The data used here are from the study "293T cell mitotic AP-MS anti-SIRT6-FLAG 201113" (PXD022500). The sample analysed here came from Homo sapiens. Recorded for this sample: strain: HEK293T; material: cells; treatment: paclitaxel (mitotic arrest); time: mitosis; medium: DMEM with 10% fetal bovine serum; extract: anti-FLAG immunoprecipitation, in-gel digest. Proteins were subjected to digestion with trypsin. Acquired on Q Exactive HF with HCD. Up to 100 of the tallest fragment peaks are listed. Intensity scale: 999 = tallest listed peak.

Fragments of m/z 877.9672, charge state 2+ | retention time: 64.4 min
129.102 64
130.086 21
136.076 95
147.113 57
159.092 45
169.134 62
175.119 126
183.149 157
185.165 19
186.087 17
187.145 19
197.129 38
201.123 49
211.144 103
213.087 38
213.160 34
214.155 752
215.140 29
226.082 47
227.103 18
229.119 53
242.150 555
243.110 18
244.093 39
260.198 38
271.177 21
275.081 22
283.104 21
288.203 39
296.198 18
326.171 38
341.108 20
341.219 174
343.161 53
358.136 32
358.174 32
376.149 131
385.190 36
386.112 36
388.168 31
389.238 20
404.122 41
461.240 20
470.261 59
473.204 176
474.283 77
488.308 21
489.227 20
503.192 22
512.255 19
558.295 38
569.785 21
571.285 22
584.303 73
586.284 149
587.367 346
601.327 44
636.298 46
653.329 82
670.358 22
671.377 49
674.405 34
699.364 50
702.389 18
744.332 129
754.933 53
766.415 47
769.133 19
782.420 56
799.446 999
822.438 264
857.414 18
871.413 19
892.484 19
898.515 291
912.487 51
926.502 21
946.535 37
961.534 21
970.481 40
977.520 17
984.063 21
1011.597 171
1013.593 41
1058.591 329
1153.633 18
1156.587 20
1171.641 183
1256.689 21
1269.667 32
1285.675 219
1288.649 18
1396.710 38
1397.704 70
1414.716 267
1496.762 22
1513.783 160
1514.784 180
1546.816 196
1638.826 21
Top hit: [+57.0215]-ALVENC[+57.0215]LVPDLWIR
Probability: 75%
Next best: anything else (confidence 25%)
Measured neutral mass: 1753.920 Da
What each peak is:
imm. W 159.092
internal VP-CO 169.134
y1 175.119
internal LV-CO 185.165
internal VP 197.129
internal VE-CO 201.123
internal PD 213.087
internal LV 213.160
a2 214.155
internal EN-H2O 226.082
internal VE 229.119
b2 242.150
internal EN 244.093
y2-NH3 271.177
internal NC[+57.0215] 275.081
y2 288.203
internal PDL 326.171
b3 341.219
internal VEN 343.161
internal ENC[+57.0215]-H2O 386.112
internal NC[+57.0215]L 388.168
internal ENC[+57.0215] 404.122
b4 470.261
y3 474.283
internal VENC[+57.0215] 503.192
b5 584.303
y4 587.367
y5 702.389
b6 744.332
y6-NH3 782.420
y6 799.446
b7 857.414
y7 898.515
y8 1011.597
y10 1285.675
y11-H2O 1396.710
y11 1414.716
y12-NH3 1496.762
y12 1513.783
y12 iso1 1514.784